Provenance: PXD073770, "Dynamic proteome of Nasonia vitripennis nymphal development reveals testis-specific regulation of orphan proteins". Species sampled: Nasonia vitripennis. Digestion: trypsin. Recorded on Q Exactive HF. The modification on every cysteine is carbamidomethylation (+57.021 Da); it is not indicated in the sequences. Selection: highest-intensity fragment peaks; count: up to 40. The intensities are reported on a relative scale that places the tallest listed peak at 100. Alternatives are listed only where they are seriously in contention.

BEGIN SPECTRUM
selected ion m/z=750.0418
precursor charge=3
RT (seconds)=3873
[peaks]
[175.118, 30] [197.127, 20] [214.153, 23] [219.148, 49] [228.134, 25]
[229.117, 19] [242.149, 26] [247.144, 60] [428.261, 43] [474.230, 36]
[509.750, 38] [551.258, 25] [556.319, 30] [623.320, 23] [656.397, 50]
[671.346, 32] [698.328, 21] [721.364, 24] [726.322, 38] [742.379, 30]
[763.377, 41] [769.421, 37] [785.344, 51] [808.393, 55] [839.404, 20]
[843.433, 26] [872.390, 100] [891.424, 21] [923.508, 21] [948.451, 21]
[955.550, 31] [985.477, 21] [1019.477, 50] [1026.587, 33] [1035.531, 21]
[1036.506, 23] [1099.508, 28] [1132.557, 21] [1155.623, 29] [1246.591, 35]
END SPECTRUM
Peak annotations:
175.118  y1 +R
551.258  y4 +QM[Oxidation]T
698.328  y5 +F
872.390  y7 +SS
985.477  y8 +L
1099.508  y9 +N
242.149  b2 +QL
1036.506  b10
721.364  y6-CH4SO
808.393  y7-CH4SO
474.230  b9-H2O²⁺
1019.477  b10-NH3
509.750  b10-H2O²⁺
1132.557  b11-NH3
1246.591  b12-NH3
623.320  b12-H2O²⁺
214.153  a2
Peptide candidates: {"QLEASVHEAALNLSSFQM[Oxidation]TR": "very likely"}
Error: +3.6 ppm | Cleavages seen: 8 of 19